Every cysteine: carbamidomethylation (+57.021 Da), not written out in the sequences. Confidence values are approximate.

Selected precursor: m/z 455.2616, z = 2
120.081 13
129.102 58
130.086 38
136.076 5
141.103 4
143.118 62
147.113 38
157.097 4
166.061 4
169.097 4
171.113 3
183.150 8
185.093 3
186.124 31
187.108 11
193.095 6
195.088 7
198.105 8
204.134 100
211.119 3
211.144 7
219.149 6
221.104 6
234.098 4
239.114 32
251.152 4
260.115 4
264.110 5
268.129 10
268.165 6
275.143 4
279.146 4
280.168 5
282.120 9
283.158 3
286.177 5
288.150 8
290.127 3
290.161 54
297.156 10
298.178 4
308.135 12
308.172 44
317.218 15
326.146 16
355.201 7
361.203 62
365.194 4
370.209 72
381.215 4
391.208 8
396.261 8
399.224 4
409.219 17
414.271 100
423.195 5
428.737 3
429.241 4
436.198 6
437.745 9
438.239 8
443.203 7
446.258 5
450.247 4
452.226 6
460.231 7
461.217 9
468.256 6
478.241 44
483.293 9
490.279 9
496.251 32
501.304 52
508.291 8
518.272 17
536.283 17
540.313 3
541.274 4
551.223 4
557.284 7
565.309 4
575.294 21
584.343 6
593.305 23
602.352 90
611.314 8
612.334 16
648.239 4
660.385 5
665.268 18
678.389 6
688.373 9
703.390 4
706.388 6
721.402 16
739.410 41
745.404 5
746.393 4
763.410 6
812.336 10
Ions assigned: 147.113 y1, 204.134 y2, 317.218 y3, 414.271 y4, 501.304 y5, 251.152 y5 2+, 602.352 y6, 739.410 y7, 370.209 y7 2+, 171.113 b2, 308.172 b3, 409.219 b4, 496.251 b5, 593.305 b6, 297.156 b6 2+, 706.388 b7, 763.410 b8, 129.102 y1-H2O, 130.086 y1-NH3, 186.124 y2-H2O, 187.108 y2-NH3, 396.261 y4-H2O, 483.293 y5-H2O, 584.343 y6-H2O, 721.402 y7-H2O, 361.203 y7-H2O 2+, 290.161 b3-H2O, 391.208 b4-H2O, 478.241 b5-H2O, 575.294 b6-H2O, 288.150 b6-H2O 2+, 688.373 b7-H2O, 745.404 b8-H2O, 143.118 a2, 468.256 a5, 565.309 a6, 678.389 a7, 446.258 precursor-H2O 2+, 157.097 int. SP-CO, 183.150 int. PL-CO, 185.093 int. SP, 211.119 int. HT-CO, 211.144 int. PL, 221.104 int. HT-H2O, 239.114 int. HT, 268.165 int. PLG, 280.168 int. SPL-H2O, 298.178 int. SPL, 308.135 int. HTS-H2O, 326.146 int. HTS, 355.201 int. SPLG, 399.224 int. TSPL
Peptide candidates: {"GIHTSPLGK": 0.99}
PTMs: none | Monoisotopic mass: 908.5080 Da | Bond coverage: 7 of 8 | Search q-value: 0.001 | Taxon: Homo sapiens | Precursor neutral mass: 908.509 Da | Order not shown by the fragments: G1-I2

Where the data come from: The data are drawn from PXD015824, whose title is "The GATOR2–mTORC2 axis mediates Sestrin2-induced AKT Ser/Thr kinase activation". Source species: Homo sapiens. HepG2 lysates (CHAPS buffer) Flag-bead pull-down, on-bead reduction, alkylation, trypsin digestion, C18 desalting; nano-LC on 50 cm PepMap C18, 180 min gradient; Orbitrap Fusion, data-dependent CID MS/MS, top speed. Sample conditions: strain: HepG2; material: cell lysate; extract: anti-Flag pull-down; time: 24 h after adenovirus. Digested with trypsin. Spectra were recorded on Orbitrap Fusion using HCD fragmentation.